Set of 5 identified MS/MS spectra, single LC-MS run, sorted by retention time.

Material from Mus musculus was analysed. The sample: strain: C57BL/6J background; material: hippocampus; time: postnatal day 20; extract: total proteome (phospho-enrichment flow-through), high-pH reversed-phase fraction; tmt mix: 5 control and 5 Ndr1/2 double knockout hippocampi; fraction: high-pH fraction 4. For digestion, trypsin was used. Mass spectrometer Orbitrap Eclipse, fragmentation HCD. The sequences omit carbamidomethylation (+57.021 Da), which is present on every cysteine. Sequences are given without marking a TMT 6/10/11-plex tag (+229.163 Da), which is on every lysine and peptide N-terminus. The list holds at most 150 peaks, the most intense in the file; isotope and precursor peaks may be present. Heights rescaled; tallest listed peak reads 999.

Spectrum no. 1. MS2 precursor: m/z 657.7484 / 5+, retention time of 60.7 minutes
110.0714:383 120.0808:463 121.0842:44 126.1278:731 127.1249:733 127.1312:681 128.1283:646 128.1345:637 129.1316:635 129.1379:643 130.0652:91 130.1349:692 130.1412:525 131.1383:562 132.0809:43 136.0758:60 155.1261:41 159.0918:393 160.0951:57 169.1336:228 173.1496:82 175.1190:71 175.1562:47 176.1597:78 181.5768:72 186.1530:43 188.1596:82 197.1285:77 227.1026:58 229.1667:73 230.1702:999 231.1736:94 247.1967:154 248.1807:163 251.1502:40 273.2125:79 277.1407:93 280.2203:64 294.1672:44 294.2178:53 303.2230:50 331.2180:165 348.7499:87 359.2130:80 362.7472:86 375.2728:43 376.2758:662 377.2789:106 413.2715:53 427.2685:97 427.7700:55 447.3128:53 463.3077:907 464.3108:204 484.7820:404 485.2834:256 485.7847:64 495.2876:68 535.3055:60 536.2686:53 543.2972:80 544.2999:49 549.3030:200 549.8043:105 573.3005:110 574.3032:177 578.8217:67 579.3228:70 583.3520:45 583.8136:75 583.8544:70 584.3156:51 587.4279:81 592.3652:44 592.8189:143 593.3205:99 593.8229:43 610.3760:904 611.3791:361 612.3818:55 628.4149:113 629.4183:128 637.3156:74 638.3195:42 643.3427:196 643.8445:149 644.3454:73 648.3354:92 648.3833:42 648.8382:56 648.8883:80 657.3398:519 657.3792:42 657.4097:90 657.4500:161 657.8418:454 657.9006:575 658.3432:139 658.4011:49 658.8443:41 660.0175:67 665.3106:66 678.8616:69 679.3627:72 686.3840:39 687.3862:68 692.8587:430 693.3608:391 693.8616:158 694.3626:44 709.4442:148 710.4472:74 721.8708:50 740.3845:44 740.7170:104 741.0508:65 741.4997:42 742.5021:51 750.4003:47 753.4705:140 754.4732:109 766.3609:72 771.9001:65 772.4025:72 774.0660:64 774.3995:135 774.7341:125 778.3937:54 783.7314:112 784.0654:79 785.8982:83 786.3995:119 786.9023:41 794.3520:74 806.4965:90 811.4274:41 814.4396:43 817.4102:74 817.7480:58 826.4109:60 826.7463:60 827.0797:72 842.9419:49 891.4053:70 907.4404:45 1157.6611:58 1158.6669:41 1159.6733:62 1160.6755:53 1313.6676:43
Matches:
- KHEDESEAWLHRQNEEPVFSK picked at isotope +2 | high, 98%
Calculated mass: 3281.7038 Da | Protein match: A-type potassium channel modulatory protein DPP6 (Dpp6, Q9Z218)
Interpreted peaks: tag ion = 230.17; y2 = 463.31; y3 = 610.38; tag reporter = 127.12; tag reporter = 126.13; tag reporter = 130.13; tag reporter = 127.13; y1 = 376.28; tag reporter = 128.13; tag reporter = 129.14; tag reporter = 128.13; tag reporter = 129.13; tag reporter = 131.14; tag reporter = 130.14; immonium F = 120.08; b8++ = 692.86; b4++ = 484.78; immonium W = 159.09; b8++ isotope = 693.36; immonium H = 110.07; y3 isotope = 611.38; b4++ isotope = 485.28; int. PV-CO = 169.13; y2 isotope = 464.31; b5++ = 549.30; b8++ 2nd isotope = 693.86; y4 = 709.44; b6++ = 592.82; b9++ isotope = 786.40; y1 isotope = 377.28; b5++ isotope = 549.80; b14+++ isotope = 740.72; b6++ isotope = 593.32; b3++ = 427.27; tag ion isotope = 231.17; b7-H2O++ = 648.34; y5 = 806.50; b2++ = 362.75; b9++ = 785.90; b1 = 587.43; int. PV = 197.13; b6-H2O++ = 583.81; y4 isotope = 710.45; b16+++ 2nd isotope = 827.08; b14+++ 2nd isotope = 741.05; b4++ 2nd isotope = 485.78; b16+++ = 826.41; b16+++ isotope = 826.75; int. EP = 227.10; immonium W isotope = 160.10; b7-H2O++ isotope = 648.84; b3++ isotope = 427.77; y3 2nd isotope = 612.38; b1++ = 294.22; int. HRQN = 536.27; b6-H2O++ isotope = 584.32; y3-H2O = 592.37; int. HR = 294.17; b8++ 3rd isotope = 694.36; b14+++ = 740.38; immonium F isotope = 121.08; b6++ 2nd isotope = 593.82; b7 = 1313.67; b9++ 2nd isotope = 786.90; int. LH = 251.15

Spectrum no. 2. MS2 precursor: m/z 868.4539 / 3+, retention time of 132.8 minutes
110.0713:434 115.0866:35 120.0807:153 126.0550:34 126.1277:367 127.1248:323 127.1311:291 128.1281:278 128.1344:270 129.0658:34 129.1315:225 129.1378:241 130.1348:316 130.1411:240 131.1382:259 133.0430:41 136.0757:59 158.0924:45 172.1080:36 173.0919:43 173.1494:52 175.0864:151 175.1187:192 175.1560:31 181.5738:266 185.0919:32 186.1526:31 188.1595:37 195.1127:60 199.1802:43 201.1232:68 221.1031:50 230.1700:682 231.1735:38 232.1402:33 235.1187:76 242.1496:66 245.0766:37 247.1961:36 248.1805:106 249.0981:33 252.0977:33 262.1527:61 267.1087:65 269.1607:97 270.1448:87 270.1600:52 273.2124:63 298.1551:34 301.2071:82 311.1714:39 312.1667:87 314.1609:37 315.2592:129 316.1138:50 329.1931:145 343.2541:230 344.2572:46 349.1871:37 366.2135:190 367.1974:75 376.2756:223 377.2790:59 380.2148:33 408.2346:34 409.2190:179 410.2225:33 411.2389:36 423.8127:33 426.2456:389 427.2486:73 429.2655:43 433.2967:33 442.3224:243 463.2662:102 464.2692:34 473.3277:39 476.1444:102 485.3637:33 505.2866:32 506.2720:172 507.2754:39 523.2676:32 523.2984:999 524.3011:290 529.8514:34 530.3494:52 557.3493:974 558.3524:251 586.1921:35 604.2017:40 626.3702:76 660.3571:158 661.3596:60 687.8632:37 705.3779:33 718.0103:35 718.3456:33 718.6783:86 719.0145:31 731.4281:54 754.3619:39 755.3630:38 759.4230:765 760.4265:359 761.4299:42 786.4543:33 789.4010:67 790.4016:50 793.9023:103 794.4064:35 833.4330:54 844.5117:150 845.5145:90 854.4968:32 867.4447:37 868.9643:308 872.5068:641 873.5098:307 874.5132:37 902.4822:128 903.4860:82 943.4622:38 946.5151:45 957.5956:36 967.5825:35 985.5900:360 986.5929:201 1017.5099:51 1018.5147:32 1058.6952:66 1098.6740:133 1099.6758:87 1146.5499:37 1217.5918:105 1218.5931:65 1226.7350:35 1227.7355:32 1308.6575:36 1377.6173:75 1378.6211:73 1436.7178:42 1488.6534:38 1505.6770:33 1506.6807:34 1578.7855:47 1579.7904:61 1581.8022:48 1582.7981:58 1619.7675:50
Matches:
- LVDW(ox)IILQCAEDIEHPPPGR | fairly high, 90%
Calculated mass: 2602.3416 Da
Interpreted peaks: y5 = 523.30; b3 = 557.35; b4 = 759.42; tag ion = 230.17; b5 = 872.51; immonium H = 110.07; y4 = 426.25; tag reporter = 126.13; b6 = 985.59; b4 isotope = 760.43; tag reporter = 127.12; tag reporter = 130.13; b5 isotope = 873.51; tag reporter = 127.13; y5 isotope = 524.30; tag reporter = 128.13; tag reporter = 128.13; tag reporter = 131.14; b3 isotope = 558.35; b2 = 442.32; tag reporter = 129.14; tag reporter = 130.14; b1 = 343.25; tag reporter = 129.13; b6 isotope = 986.59; y1 = 175.12; y4-NH3 = 409.22; y5-NH3 = 506.27; y6 = 660.36; a5 = 844.51; y3 = 329.19; b7 = 1098.67; a1 = 315.26; y8 = 902.48; y11 = 1217.59; int. CAED = 476.14; a5 isotope = 845.51; y3-NH3 = 312.17; b7 isotope = 1099.68; y8 isotope = 903.49; int. HP = 235.12; y12 = 1377.62; y12 isotope = 1378.62; y4 isotope = 427.25; y7 = 789.40; int. LQ = 242.15; int. EH = 267.11; y11 isotope = 1218.59; y5++ = 262.15; int. PP = 195.11; y6 isotope = 661.36; a4 = 731.43; y9 = 1017.51; int. AED = 316.11; y7 isotope = 790.40; b1 isotope = 344.26; y1-NH3 = 158.09; b4 2nd isotope = 761.43; immonium C(cam) = 133.04; y5-NH3 isotope = 507.28; y13-NH3 = 1488.65; tag ion isotope = 231.17; y10 = 1146.55; b5 2nd isotope = 874.51; int. ED = 245.08; int. PPPG = 349.19; a6 = 957.60; b8 = 1226.74; b6-H2O = 967.58; y13 isotope = 1506.68; y4-H2O = 408.23; int. EH-H2O = 249.10; y4-NH3 isotope = 410.22; y2 = 232.14; y13 = 1505.68; y9 isotope = 1018.51; b8 isotope = 1227.74; b5-H2O = 854.50

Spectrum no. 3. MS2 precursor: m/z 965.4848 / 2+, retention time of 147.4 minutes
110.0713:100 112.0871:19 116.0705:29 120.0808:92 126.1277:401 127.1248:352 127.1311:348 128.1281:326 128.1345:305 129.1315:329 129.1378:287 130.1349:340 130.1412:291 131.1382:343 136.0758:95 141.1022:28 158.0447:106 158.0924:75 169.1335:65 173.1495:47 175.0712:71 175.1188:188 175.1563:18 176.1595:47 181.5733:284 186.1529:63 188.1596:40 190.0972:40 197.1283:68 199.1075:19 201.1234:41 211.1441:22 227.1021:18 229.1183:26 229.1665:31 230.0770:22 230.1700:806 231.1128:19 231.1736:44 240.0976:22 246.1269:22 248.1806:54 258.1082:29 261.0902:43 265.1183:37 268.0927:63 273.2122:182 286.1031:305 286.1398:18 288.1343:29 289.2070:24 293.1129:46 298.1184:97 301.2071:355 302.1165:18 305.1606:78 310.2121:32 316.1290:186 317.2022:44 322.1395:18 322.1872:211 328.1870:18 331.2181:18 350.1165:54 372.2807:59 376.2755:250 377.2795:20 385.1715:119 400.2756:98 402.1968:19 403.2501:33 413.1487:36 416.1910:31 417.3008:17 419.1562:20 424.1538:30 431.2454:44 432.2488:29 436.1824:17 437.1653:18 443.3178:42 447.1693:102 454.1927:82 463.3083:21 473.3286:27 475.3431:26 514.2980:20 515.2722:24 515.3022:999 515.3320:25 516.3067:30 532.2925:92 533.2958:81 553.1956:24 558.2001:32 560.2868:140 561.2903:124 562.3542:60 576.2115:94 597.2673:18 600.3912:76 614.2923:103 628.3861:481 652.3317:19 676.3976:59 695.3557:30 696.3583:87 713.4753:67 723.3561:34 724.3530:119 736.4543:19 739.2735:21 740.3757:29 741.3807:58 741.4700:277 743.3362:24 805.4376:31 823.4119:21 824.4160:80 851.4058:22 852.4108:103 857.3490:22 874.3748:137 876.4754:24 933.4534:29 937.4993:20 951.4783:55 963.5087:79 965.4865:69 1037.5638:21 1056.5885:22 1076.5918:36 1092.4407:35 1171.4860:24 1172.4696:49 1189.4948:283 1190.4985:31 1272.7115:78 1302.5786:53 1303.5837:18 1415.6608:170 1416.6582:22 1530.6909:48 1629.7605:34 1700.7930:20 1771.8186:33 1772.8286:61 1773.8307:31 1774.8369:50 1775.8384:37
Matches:
- AVDLIPW(diox)MEYEFR | fairly high, 90%
Calculated mass: 1928.9545 Da | Protein match: Contactin-1 (Cntn1, P12960)
Interpreted peaks: b3 = 515.30; tag ion = 230.17; b4 = 628.39; tag reporter = 126.13; b1 = 301.21; tag reporter = 127.12; tag reporter = 127.13; tag reporter = 131.14; tag reporter = 130.13; tag reporter = 129.13; tag reporter = 128.13; tag reporter = 128.13; tag reporter = 130.14; tag reporter = 129.14; y8 = 1189.49; b5 = 741.47; y2 = 322.19; y1 = 175.12; int. PW(diox) = 316.13; a1 = 273.21; y10 = 1415.66; y6 = 874.37; y4 = 614.29; int. PW(diox)M = 447.17; b2 = 400.28; immonium Y = 136.08; int. PW(diox)ME = 576.21; immonium F = 120.08; y2-NH3 = 305.16; a4 = 600.39; y1-NH3 = 158.09; prec++ = 965.49; a5 = 713.48; a2 = 372.28; int. W(diox)M = 350.12; y9 = 1302.58; y8-NH3 = 1172.47; y11 = 1530.69; int. EY = 293.11; tag ion isotope = 231.17; int. ME = 261.09; int. DL-CO = 201.12; int. EY-CO = 265.12; y7 = 1092.44; y12 = 1629.76; y8 isotope = 1190.50; int. MEY = 424.15; b3 isotope = 516.31; int. PW(diox)-CO = 288.13; int. DL = 229.12; int. MEYE = 553.20; y8-H2O = 1171.49; y5 = 743.34; b7 = 1056.59; int. IP = 211.14; y6-NH3 = 857.35; y10 isotope = 1416.66; int. PW(diox)MEY = 739.27; immonium R-NH3 = 112.09; int. VDL = 328.19; y4-NH3 = 597.27; y9 isotope = 1303.58

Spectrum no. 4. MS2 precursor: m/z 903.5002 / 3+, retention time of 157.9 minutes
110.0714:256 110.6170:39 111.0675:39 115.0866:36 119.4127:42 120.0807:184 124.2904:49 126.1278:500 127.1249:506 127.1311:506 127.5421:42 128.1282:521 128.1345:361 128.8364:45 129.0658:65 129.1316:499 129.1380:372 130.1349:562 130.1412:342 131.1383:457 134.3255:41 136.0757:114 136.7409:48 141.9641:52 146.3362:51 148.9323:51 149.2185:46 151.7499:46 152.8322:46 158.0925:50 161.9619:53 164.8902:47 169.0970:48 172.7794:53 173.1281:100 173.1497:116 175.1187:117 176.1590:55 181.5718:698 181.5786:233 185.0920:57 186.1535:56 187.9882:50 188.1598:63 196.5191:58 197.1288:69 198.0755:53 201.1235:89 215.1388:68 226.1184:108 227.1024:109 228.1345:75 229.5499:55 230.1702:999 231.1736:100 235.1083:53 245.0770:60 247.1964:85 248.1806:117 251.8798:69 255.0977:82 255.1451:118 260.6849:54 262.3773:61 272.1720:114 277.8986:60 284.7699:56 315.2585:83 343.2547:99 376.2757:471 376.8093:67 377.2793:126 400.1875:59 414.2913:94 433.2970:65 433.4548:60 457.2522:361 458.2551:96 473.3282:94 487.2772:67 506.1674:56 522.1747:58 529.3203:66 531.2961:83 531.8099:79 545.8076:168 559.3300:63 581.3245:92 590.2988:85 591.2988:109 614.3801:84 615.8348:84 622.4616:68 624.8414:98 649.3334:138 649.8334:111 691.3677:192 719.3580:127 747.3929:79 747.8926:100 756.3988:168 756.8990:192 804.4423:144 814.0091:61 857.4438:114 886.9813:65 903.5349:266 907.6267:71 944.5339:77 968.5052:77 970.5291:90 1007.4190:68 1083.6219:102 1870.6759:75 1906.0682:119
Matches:
- ALDREEQPELTLILTALDGGAPR picked at isotope +1 | fairly high, 90%
Calculated mass: 2706.4755 Da
Interpreted peaks: tag ion = 230.17; tag reporter = 130.13; tag reporter = 128.13; tag reporter = 127.12; tag reporter = 127.13; tag reporter = 126.13; tag reporter = 129.13; tag reporter = 131.14; tag reporter = 129.14; y5 = 457.25; tag reporter = 128.13; tag reporter = 130.14; y8 = 756.40; b9++ = 649.33; y2-NH3 = 255.15; y1 = 175.12; y2 = 272.17; y9 = 857.44; b9++ isotope = 649.83; y11 = 1083.62; b11-NH3++ = 747.89; tag ion isotope = 231.17; y5 isotope = 458.26; b2 = 414.29; y10 = 970.53; b11-H2O++ = 747.39; b3 = 529.32; y1-NH3 = 158.09

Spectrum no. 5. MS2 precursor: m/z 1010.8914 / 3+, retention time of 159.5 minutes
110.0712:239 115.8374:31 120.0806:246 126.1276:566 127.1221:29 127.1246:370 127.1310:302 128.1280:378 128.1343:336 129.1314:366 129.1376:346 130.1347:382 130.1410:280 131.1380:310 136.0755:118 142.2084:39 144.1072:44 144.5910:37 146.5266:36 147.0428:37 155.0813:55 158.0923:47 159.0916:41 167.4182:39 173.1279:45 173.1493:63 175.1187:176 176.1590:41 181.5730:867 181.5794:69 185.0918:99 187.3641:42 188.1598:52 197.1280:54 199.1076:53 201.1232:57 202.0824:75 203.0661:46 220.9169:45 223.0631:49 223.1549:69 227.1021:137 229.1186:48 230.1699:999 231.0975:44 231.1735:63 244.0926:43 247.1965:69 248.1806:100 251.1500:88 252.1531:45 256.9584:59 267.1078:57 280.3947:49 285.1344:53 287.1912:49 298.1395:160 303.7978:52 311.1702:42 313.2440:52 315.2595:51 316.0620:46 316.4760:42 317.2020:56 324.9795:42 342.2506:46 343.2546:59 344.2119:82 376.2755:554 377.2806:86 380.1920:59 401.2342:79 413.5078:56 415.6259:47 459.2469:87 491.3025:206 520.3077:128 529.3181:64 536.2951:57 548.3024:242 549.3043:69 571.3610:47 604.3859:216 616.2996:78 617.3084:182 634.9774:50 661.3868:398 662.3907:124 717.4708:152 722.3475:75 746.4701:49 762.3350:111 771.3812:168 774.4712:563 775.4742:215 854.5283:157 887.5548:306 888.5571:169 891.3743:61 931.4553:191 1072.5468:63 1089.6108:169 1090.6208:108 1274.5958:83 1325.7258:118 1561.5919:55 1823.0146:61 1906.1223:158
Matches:
- NGFLLLSDSNTTVLGGEVEHLIDK picked at isotope +1 | high, 98%
Calculated mass: 3028.6487 Da | Protein match: Tudor domain-containing protein 3 (Tdrd3, Q91W18)
Interpreted peaks: tag ion = 230.17; tag reporter = 126.13; b5 = 774.47; y1 = 376.28; b4 = 661.39; tag reporter = 130.13; tag reporter = 128.13; tag reporter = 127.12; tag reporter = 129.13; tag reporter = 129.14; tag reporter = 128.13; tag reporter = 131.14; b6 = 887.55; tag reporter = 127.13; tag reporter = 130.14; immonium F = 120.08; b3 = 548.30; immonium H = 110.07; y3 = 604.39; b5 isotope = 775.47; y2 = 491.30; b6 isotope = 888.56; b8 = 1089.61; y5 = 854.53; y4 = 717.47; a3 = 520.31; b4 isotope = 662.39; y10 = 1325.73; b8 isotope = 1090.62; y1 isotope = 377.28; b1 = 344.21; b2 = 401.23; b3 isotope = 549.30; tag ion isotope = 231.17; int. EHL = 380.19; int. GGE = 244.09; tag reporter = 127.12